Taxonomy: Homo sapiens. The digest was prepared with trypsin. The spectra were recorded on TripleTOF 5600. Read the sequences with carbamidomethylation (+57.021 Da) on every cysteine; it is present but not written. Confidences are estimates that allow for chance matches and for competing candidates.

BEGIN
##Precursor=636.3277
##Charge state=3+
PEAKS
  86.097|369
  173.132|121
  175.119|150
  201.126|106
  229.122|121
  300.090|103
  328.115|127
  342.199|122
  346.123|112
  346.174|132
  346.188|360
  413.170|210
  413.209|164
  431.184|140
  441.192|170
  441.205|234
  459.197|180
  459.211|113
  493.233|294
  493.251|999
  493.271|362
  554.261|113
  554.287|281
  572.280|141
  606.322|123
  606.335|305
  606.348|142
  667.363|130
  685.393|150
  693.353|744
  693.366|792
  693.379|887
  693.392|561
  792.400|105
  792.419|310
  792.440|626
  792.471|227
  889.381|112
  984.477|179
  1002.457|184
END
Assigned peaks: 175.12 is y1 +R | 346.19 is y3 +GN | 493.25 is y4 +F | 606.34 is y5 +I | 693.37 is y6 +S | 792.44 is y7 +V | 554.29 is y10^2 +DSL | 346.12 is b3 +ETD | 459.21 is b4 +L | 1002.46 is b9 | 328.12 is b3-H2O | 441.19 is b4-H2O | 667.36 is b6-H2O | 342.20 is internal-DLL | 86.10 is Imm-L/I
ID: ETDLLLDDSLVSIFGNR
Assignment confidence: 99%
Elemental formula: C83H135N21O30
Calculated monoisotopic mass: 1905.9684 Da
Error: -3.7 ppm
Share of listed intensity explained: 45%
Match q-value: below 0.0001
Taxon: Homo sapiens
Observed mass: 1905.961 Da
Stretches of unproven order: E1-D3, L5-D7, D8-S9, G15-N16